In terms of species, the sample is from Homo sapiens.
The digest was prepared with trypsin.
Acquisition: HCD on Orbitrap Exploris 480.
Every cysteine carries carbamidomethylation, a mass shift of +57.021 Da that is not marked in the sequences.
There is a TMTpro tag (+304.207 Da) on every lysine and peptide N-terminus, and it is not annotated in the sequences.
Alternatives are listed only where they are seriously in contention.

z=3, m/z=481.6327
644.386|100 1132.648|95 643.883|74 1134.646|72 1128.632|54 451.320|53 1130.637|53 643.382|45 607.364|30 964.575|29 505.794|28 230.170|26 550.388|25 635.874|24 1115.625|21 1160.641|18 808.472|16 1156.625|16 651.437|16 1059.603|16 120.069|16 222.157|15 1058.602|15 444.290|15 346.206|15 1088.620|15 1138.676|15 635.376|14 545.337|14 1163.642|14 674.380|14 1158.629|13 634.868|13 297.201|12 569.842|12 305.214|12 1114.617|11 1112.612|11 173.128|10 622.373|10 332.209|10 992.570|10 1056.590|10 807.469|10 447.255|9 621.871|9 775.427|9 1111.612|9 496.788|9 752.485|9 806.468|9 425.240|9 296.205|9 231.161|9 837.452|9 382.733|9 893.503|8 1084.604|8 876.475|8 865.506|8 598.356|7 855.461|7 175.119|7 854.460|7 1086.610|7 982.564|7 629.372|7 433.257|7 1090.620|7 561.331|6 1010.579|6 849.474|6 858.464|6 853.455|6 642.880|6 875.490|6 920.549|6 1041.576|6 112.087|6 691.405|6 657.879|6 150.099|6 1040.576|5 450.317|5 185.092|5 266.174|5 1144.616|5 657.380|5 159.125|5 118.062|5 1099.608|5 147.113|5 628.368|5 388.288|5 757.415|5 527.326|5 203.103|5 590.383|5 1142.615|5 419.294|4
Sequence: RTETTVK
Est. probability: 99%
Mods: only the fixed ones; Mass error: +0.9 ppm; Backbone bonds with an ion: 5 of 6; Protein match: Catenin delta-1 (CTNND1, O60716); Residues: 136-142; Protein's organism: Homo sapiens; Neutral mass: 1441.876 Da
Marked peaks: imm R-NH3 112.087, b1++ 231.161, whole tag 305.214, b3++ 346.206, b5++ 447.255, y1 451.320, b6++ 496.788, b2-NH3 545.337, y2 550.388, y3 651.437, b3-NH3 674.380, b3 691.405, y4 752.485, b4-NH3 775.427, a5 865.506, b5-H2O 875.490, b5-NH3 876.475, b5 893.503, a6 964.575, b6 992.570